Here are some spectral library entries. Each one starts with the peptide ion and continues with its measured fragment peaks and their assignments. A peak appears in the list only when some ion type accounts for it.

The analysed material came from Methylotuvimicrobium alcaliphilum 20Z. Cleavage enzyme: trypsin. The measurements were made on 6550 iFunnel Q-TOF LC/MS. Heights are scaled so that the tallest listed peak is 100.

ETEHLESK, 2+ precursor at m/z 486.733
101.108, 1 = imm(K)
102.054, 6 = a1
110.070, 2 = imm(H)
129.102, 9 = y1-H2O
147.113, 11 = y1
203.101, 3 = a2
213.085, 2 = b2-H2O
216.132, 3 = y2-H2O
231.102, 2 = b2
234.145, 16 = y2
363.187, 4 = y3
371.686, 2 = y6(2+)
476.274, 6 = y4
477.732, 100 = prec-H2O(2+)
497.195, 4 = b4
592.274, 2 = b5-H2O
613.331, 6 = y5
721.311, 10 = b6-H2O
739.322, 6 = b6
742.375, 2 = y6
Probability: 99%

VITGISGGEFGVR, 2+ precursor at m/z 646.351
72.080, 21 = imm(V)
84.045, 6 = imm(E-H2O)
86.096, 100 = imm(L/I)
120.081, 10 = imm(F)
129.102, 11 = internal GV-CO
157.095, 8 = internal GV
175.120, 13 = y1
213.160, 55 = b2
272.160, 20 = internal ITG
314.206, 16 = b3
331.206, 6 = y3
353.219, 16 = b4-H2O
371.222, 48 = b4
385.241, 8 = internal ITGI
456.318, 20 = a5
478.276, 9 = y4
484.309, 27 = b5
540.277, 39 = y11(2+)
571.342, 16 = b6
637.339, 12 = prec-H2O(2+)
637.852, 15 = prec-NH3(2+)
664.335, 7 = y6
721.361, 31 = y7
808.393, 89 = y8
921.471, 10 = y9
978.495, 18 = y10
1079.547, 49 = y11
Probability: 99%

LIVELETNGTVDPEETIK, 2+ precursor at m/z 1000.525
72.080, 32 = imm(V)
86.096, 37 = imm(L/I)
147.111, 39 = y1
199.182, 34 = a2
227.176, 72 = b2
229.118, 28 = internal VE
260.197, 17 = y2
326.243, 32 = b3
342.202, 12 = internal IVE
361.243, 42 = y3
455.286, 66 = b4
471.243, 17 = internal VELE
490.284, 28 = y4
568.370, 21 = b5
697.412, 60 = b6
716.383, 100 = y6
831.410, 67 = y7
887.442, 17 = y16(2+)
887.939, 29 = y16(2+) 13C
930.476, 28 = y8
991.518, 19 = prec-H2O(2+)
992.017, 36 = prec-NH3(2+)
1031.524, 16 = y9
1088.544, 36 = y10
1151.629, 19 = b11-H2O
1202.588, 29 = y11
1284.657, 16 = b12
1303.633, 23 = y12
1304.635, 29 = y12 13C
1432.676, 12 = y13
1492.743, 18 = b14-H2O
Probability: 99%

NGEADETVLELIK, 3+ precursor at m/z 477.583
72.080, 100 = imm(V)
74.060, 34 = y1(2+)
86.096, 99 = imm(L/I)
88.039, 7 = imm(D)
102.054, 11 = imm(E)
172.072, 6 = b2
215.140, 6 = internal LE-CO
243.133, 6 = internal LE
260.197, 16 = y2
284.085, 5 = b3-NH3
301.112, 10 = b3
308.204, 11 = y5(2+)
357.741, 8 = y6(2+)
373.278, 9 = y3
469.174, 11 = b5-H2O
502.324, 24 = y4
556.813, 7 = y10-H2O(2+)
615.407, 72 = y5
699.256, 7 = b7-H2O
700.249, 10 = b7-NH3
714.474, 12 = y6
717.263, 7 = b7
815.515, 9 = y7
Probability: 99%